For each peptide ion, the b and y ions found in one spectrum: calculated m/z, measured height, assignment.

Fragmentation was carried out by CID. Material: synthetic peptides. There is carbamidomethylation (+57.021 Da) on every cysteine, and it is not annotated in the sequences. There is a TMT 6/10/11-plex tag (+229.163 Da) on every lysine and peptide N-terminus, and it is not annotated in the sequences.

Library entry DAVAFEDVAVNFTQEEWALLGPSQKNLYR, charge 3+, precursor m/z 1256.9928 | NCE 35
[416.234:11] b2
[451.266:2] y3
[515.303:20] b3
[565.309:8] y4
[586.340:31] b4
[617.859:13] y8++
[646.370:43] y9++
[702.912:11] y10++
[733.408:25] b5
[759.454:13] y11++
[794.972:8] y12++
[862.451:15] b6
[888.012:15] y13++
[922.567:10] y5
[952.533:15] y14++
[977.478:66] b7
[1017.055:11] y15++
[1050.626:13] y6
[1076.546:49] b8
[1081.084:18] y16++
[1131.608:15] y17++
[1137.658:8] y7
[1147.583:59] b9
[1205.142:41] y18++
[1234.711:44] y8
[1246.652:25] b10
[1262.163:10] y19++
[1291.732:100] y9
[1311.698:28] y20++
[1360.695:23] b11
[1396.750:67] y22++
[1404.816:36] y10
[1454.264:23] y23++
[1507.763:20] b12
[1517.900:44] y11
[1518.785:41] y24++
[1588.937:26] y12
[1592.319:25] y25++
[1602.834:11] b25++
[1608.811:15] b13
[1627.838:48] y26++
[1659.856:5] b26++
[1677.372:26] y27++
[1712.891:36] y28++
[1716.398:5] b27++
[1736.869:5] b14
[1775.017:18] y13
[1797.930:8] b28++
[1865.912:10] b15
[1904.059:10] y14
[1994.954:13] b16

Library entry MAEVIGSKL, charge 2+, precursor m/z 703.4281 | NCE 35
[361.211:22] b1
[432.248:16] b2
[489.360:9] y2
[561.290:58] b3
[576.392:14] y3
[633.413:70] y4
[637.881:100] b8++
[660.359:53] b4
[746.497:53] y5
[773.443:40] b5
[830.464:12] b6
[845.566:36] y6
[917.496:7] b7
[974.608:21] y7
[1045.646:36] y8

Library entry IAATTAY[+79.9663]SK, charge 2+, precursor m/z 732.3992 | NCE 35
[343.254:79] b1
[376.276:62] y1
[389.191:2] y4++
[414.291:80] b2
[439.715:3] y5++
[463.308:29] y2
[485.328:79] b3
[490.239:10] y6++
[525.757:2] y7++
[561.276:5] y8++
[586.376:81] b4
[687.424:44] b5
[706.337:50] y3
[758.461:19] b6
[777.375:47] y4
[878.422:91] y5
[979.470:69] y6
[1001.491:17] b7
[1050.507:54] y7
[1088.523:18] b8
[1121.544:100] y8

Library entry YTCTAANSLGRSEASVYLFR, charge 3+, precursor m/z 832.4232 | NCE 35
[322.187:2] y2
[393.234:13] b1
[435.271:6] y3
[494.281:9] b2
[536.277:2] y9++
[598.335:15] y4
[614.328:4] y10++
[642.838:6] y11++
[654.312:11] b3
[697.403:11] y5
[699.380:13] y12++
[712.861:24] b11++
[742.896:17] y13++
[755.360:19] b4
[756.377:13] b12++
[784.435:20] y6
[799.918:100] y14++
[820.899:28] b13++
[826.397:26] b5
[855.472:46] y7
[856.417:31] b14++
[870.955:15] y16++
[897.434:28] b6
[899.933:50] b15++
[921.479:15] y17++
[949.467:65] b16++
[984.515:13] y8
[1001.494:39] y18++
[1011.477:15] b7
[1030.999:59] b17++
[1052.018:44] y19++
[1071.547:37] y9
[1087.541:72] b18++
[1098.509:13] b8
[1161.075:43] b19++
[1211.593:7] b9
[1268.614:15] b10
[1284.670:2] y11

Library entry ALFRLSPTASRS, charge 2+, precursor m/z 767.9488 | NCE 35
[301.207:8] b1
[414.291:7] b2
[420.220:1] y4
[459.292:1] b6++
[487.773:2] y9++
[507.819:1] b7++
[521.268:2] y5
[558.342:4] b8++
[561.360:9] b3
[593.861:5] b9++
[618.321:11] y6
[637.377:8] b10++
[705.353:12] y7
[715.427:100] b11++
[717.461:18] b4
[818.437:13] y8
[830.545:3] b5
[917.577:7] b6
[974.538:2] y9
[1115.677:2] b8
[1186.715:4] b9
[1234.690:1] y11
[1273.747:5] b10

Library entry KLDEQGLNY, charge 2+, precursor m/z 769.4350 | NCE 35
[296.124:1] y2
[409.208:1] y3
[472.794:4] b4++
[536.824:10] b5++
[565.335:23] b6++
[587.428:4] b1
[594.288:1] y5
[621.877:31] b7++
[678.898:100] b8++
[700.512:3] b2
[723.331:3] y6
[815.539:21] b3
[944.582:5] b4
[1072.640:4] b5
[1129.662:2] b6
[1242.746:5] b7

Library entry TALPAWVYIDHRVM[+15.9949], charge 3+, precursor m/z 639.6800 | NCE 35
[265.122:2] y2
[279.644:9] y4++
[331.218:1] b1
[337.158:4] y5++
[393.700:9] y6++
[402.255:4] b2
[421.223:21] y3
[475.232:36] y7++
[515.339:44] b3
[524.766:13] y8++
[558.282:62] y4
[612.392:11] b4
[617.805:10] y9++
[673.309:44] y5
[683.429:100] b5
[701.850:3] y11++
[748.909:12] b11++
[786.393:39] y6
[793.911:2] y13++
[826.959:21] b12++
[869.508:54] b6
[876.493:3] b13++
[949.456:55] y7
[968.577:33] b7
[1048.524:13] y8
[1131.640:7] b8
[1234.604:1] y9
[1244.724:1] b9
[1359.751:7] b10

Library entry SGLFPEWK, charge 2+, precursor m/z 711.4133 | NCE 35
[317.202:7] b1
[374.224:15] b2
[376.276:15] y1
[487.308:52] b3
[562.355:47] y2
[634.376:81] b4
[691.398:5] y3
[731.429:1] b5
[788.450:100] y4
[860.472:28] b6
[935.519:31] y5
[1046.551:6] b7
[1048.603:5] y6
[1105.624:9] y7